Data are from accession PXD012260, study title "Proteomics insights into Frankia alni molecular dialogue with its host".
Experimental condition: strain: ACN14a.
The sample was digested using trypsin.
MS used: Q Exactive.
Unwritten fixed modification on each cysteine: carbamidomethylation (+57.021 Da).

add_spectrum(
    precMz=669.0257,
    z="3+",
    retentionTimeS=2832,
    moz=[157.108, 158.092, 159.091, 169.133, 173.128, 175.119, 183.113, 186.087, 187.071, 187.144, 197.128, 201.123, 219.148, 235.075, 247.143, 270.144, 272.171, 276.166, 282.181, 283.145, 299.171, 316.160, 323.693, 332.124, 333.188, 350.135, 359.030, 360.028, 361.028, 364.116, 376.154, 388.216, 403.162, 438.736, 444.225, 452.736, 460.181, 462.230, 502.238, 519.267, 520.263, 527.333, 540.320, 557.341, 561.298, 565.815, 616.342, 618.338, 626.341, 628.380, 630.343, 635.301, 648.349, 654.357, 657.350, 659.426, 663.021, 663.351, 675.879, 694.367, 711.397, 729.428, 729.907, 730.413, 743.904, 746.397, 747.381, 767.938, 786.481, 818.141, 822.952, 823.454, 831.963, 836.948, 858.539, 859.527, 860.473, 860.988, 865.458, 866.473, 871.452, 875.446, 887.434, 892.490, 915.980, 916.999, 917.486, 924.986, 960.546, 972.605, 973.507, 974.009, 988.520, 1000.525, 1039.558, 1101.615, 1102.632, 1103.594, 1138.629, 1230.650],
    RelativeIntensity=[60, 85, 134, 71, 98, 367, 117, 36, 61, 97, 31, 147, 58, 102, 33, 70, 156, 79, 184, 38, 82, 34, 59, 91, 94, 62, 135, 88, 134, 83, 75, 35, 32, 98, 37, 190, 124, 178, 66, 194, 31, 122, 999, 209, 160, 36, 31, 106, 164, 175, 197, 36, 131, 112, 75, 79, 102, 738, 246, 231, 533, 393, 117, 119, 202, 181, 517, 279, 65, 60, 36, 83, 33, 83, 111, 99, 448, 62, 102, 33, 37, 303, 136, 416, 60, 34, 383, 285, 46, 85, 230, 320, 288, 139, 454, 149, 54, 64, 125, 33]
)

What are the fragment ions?
prec-NH3+++ 663.35; y1 175.12; y7 875.45; y8 988.52; y15++ 924.99; b11++ 694.37; b12++ 743.90; b10++ 630.34; y4 519.27; b7++ 452.74; y6 746.40; y9 1101.62; b8-NH3 1000.53; b7-NH3 887.43; imm W 159.09; y5 618.34; prec-H2O+++ 663.02; b14++ 865.46; y3 333.19; y1-NH3 158.09; b13++ 836.95; y2 276.17; y4-NH3 502.24; b15++ 915.98; y1-H2O 157.11; b5++ 323.69; b7-NH3++ 444.23; b9++ 565.82; b6++ 388.22; y3-NH3 316.16; y10 1230.65

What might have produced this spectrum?
RVFSREELLEQVWGTR - 0.99
Probable co-eluting peptide: VTVFYTAPTAIR/2 at m/z 669.87, with b2 201.12; y5 557.34; y6 628.38; y7 729.43; y8 892.49; y9 1039.56; y10 1138.63